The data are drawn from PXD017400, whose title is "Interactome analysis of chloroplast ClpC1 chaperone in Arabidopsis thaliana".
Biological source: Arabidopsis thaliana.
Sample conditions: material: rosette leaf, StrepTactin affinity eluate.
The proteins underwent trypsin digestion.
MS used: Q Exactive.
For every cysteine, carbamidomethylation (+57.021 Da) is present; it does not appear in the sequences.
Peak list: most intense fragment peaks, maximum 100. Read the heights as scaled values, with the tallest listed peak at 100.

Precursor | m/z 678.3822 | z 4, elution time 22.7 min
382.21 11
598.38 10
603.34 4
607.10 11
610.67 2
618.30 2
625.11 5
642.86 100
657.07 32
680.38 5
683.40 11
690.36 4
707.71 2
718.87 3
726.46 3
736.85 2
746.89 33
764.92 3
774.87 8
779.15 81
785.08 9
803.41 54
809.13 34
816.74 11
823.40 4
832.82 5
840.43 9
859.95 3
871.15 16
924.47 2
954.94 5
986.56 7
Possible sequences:
1. VDAPVEKPAKFYPAEDVKKPLVNR [good, 90%]
Elemental formula: C125H200N32O35; Precursor mass error: +5.3 ppm; Bond coverage: 8 of 23; Neutral mass: 2709.500 Da; Order taken from the database: P4-K7, P8-F11, P13-K18, P20-R24
Assignments: y5 598.38; y21++++ 607.10; y12++ 683.40; y6 726.46; y13++ 764.92; y21+++ 809.13; y22+++ 832.82; y23+++ 871.15; y17++ 986.56